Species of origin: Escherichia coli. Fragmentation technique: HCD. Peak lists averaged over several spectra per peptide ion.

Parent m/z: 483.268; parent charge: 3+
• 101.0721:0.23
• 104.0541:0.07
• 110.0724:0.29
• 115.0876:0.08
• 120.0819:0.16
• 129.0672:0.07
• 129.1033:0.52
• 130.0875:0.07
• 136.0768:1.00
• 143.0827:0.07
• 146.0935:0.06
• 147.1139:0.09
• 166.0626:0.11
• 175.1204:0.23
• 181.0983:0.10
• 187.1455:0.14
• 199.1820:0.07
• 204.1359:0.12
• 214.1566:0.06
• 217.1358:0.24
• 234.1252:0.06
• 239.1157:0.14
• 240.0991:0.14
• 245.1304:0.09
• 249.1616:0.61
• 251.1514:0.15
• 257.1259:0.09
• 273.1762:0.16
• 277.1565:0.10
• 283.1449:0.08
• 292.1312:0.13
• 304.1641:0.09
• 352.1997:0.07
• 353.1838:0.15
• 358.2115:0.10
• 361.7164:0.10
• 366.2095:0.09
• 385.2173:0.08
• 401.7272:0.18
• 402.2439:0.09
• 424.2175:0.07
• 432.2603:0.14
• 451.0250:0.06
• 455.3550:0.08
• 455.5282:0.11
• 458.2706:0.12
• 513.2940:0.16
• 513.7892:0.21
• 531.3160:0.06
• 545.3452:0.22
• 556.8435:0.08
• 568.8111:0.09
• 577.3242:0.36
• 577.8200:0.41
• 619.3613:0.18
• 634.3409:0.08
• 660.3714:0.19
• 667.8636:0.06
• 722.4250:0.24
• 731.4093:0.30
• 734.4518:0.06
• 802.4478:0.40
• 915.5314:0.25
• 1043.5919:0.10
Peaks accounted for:
175.1204	y1 +R
304.1641	y2 +E
432.2603	y3 +K
545.3452	y4 +L
273.1762	y4^2
660.3714	y5 +D
731.4093	y6 +A
366.2095	y6^2
802.4478	y7 +A
401.7272	y7^2
915.5314	y8 +L
458.2706	y8^2
1043.5919	y9 +Q
667.8636	y11^2 +YQ
277.1565	b2 +LY
513.2940	y9-H2O^2
513.7892	y9-NH3^2
577.3242	y10-H2O^2
577.8200	y10-NH3^2
249.1616	a2
115.0876	AA-CO internal
143.0827	AA internal
257.1259	QQ internal
292.1312	YQ internal
101.0721	Q immonium
136.0768	Y immonium
Sequence: LYQQLAADLKER, almost certain, 99%
Mods: none; Elemental formula: C64H106N18O20; Monoisotopic mass: 1446.7831 Da; Share of listed intensity explained: 57%; Protein's organism: Escherichia coli